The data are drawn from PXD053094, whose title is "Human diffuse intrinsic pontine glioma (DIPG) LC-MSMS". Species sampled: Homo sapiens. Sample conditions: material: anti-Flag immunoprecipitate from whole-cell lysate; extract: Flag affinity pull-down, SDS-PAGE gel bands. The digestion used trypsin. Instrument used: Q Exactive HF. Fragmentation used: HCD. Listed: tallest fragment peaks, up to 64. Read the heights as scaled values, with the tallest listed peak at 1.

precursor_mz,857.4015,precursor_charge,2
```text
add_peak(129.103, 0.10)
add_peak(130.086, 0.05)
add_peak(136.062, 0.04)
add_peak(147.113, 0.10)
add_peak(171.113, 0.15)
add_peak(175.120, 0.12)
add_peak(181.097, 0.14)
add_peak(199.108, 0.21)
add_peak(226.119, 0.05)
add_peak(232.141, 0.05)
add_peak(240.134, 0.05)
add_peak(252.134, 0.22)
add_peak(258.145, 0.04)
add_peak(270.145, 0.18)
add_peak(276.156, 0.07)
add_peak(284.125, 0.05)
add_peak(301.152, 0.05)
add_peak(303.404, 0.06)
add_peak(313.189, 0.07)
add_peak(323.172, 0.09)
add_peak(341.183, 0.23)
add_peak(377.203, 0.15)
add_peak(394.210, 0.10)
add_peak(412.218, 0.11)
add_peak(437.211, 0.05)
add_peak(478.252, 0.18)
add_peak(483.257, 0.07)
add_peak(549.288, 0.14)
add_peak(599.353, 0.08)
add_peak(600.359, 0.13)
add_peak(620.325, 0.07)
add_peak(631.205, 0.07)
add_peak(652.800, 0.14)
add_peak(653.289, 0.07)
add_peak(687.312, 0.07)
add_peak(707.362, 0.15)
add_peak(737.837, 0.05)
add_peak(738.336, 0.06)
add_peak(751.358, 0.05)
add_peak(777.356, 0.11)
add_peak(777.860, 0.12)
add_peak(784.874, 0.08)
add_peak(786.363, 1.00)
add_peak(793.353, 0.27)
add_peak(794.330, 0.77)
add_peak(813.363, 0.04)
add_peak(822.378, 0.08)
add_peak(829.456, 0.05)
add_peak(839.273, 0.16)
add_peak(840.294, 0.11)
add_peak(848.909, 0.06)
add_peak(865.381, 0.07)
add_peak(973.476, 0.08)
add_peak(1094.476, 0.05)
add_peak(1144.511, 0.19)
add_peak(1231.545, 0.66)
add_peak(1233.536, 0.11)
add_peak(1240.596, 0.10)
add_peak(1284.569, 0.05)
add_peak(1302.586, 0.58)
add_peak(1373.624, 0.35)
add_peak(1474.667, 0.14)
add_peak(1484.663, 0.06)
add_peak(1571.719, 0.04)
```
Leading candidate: AAPTAASD(-18.01)QPDSAATTEK, moderate; AAPTAASDQPD(-18.01)SAATTEK, very weak
Precursor neutral mass: 1712.788 Da
Peak labels for the leading candidate:
129.103 y1-H2O
130.086 y1-NH3
147.113 y1
171.113 PT-CO internal
181.097 PT-H2O internal
199.108 PT internal
226.119 QP internal
240.134 b3
252.134 APT-H2O internal
258.145 y2-H2O
270.145 APT internal
276.156 y2
313.189 a4
323.172 b4-H2O
341.183 b4
377.203 y3
394.210 b5-H2O
412.218 b5
478.252 y4
483.257 b6
549.288 y5
620.325 y6
687.312 y14++
707.362 y7
737.837 y15++
738.336 y15++ M+1
777.356 b9-H2O
786.363 y16++
813.363 y17-NH3++
822.378 y8
1094.476 b12
1144.511 y11
1231.545 y12
1284.569 y13-H2O
1302.586 y13
1373.624 y14
1474.667 y15
1571.719 y16